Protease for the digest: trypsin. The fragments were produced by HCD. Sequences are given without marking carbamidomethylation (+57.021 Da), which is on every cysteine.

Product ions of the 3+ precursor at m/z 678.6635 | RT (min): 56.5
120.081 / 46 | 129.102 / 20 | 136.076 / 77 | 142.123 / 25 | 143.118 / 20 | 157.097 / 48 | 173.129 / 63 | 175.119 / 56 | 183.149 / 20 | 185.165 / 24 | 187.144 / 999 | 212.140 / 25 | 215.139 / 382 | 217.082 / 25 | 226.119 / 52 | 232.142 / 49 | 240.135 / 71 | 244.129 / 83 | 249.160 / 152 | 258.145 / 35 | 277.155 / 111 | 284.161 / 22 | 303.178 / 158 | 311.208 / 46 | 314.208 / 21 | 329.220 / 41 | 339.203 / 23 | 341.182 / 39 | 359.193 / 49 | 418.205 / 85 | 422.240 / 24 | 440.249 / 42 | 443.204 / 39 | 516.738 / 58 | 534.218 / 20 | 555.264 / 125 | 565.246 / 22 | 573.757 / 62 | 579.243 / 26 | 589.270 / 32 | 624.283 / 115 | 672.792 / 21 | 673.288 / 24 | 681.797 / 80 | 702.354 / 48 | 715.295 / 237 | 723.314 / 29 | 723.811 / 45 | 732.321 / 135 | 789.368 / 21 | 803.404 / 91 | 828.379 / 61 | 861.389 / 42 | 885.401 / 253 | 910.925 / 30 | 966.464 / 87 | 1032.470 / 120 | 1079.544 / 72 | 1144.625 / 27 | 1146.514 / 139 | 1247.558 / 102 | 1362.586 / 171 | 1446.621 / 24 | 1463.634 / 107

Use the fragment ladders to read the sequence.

Neutral mass 2032.969 Da (precursor m/z 678.6635, 3+).

y ions: C-terminus first, starting mass water plus a proton (19.018):
y1 175.119: +156.101 = R
y2 232.142: +57.023 = G
y3 303.178: +71.036 = A
y4 418.205: +115.027 = D
y5 555.264: +137.059 = H
y6 715.295: +160.031 = C(+57.02)
y7 828.379: +113.084 = L/I
y8 885.401: +57.022 = G
y9 1032.470: +147.069 = F
y10 1146.514: +114.044 = N
y11 1247.558: +101.044 = T
y12 1362.586: +115.028 = a gap consistent with D
y13 1463.634: +101.048 = T
What is left from the last y ion to MH+: 570.34 = a stretch of undetermined residues

Stepping through the b ions from the N-terminus, beginning from a proton (1.007):
b2 215.139: +214.132 = tentatively L/I + T, order unknown
b3 314.208: +99.069 = V

Across the two ladders, b 314.208 to the complement of y 1463.634: 257.14 = tentatively E + K, or R + T, order unknown

So far the sequence reads <214.132>V<257.14>T<115.028>TNFGLCHDAGR, with masses in place of the unread parts. Any L could be I.

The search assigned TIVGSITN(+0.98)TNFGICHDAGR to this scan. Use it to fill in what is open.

The gap of 214.132 is TI, calculated 214.132.
The gap of 257.14 is GSI, calculated 257.138.
The gap of 115.028 is N(+0.98), calculated 115.027.
Its calculated mass is 2032.964 Da, and the precursor gives 2032.969.

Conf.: 99%
Peak identities:
120.08: immonium F
129.10: int VG-CO
157.10: int VG
175.12: y1
187.14: a2
215.14: b2
217.08: int TN(+0.98)
226.12: int VGS-H2O
232.14: y2
240.14: int GSI-H2O
244.13: int VGS
258.15: int GSI
303.18: y3
314.21: b3
359.19: int GSIT
418.21: y4
440.25: b5-H2O
443.20: y8(2+)
516.74: y9(2+)
555.26: y5
565.25: y10-NH3(2+)
573.76: y10(2+)
624.28: y11(2+)
672.79: y12-H2O(2+)
673.29: y12-NH3(2+)
681.80: y12(2+)
715.30: y6
723.31: y13-H2O(2+)
723.81: y13-NH3(2+)
732.32: y13(2+)
828.38: y7
885.40: y8
1032.47: y9
1146.51: y10
1247.56: y11
1362.59: y12
1446.62: y13-NH3
1463.63: y13